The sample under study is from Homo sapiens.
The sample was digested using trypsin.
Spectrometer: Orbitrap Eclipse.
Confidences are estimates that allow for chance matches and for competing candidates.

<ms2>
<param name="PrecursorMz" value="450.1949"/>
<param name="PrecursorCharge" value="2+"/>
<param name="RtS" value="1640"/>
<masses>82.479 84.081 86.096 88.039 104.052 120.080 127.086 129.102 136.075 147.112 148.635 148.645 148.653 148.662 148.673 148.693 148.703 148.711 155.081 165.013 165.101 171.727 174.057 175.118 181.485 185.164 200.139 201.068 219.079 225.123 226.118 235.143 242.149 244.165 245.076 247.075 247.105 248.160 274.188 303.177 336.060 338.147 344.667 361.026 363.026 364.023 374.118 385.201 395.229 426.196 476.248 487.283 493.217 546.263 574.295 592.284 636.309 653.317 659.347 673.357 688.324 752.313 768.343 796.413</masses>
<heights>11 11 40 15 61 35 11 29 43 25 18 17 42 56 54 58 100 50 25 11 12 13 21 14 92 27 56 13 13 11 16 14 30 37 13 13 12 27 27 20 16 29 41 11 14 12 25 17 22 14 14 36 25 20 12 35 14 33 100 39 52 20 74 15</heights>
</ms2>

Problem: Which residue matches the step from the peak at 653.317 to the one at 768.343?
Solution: That is a gap of 115.026, so it matches aspartate (D) (residue mass 115.027).

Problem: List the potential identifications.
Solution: MDEEFTK
Match confidence: 0.98

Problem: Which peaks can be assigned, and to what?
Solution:
* 768.34 = y6
* 104.05 = Imm-M
* 120.08 = Imm-F
* 653.32 = y5
* 129.10 = y1-H2O
* 248.16 = y2
* 147.11 = y1
* 395.23 = y3
* 88.04 = Imm-D
* 247.08 = b2
* 219.08 = a2
* 84.08 = Imm-K-NH3

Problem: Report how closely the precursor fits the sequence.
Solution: The expected m/z is 450.1944, making the error +1.1 ppm.

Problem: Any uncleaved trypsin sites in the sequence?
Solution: Zero missed sites.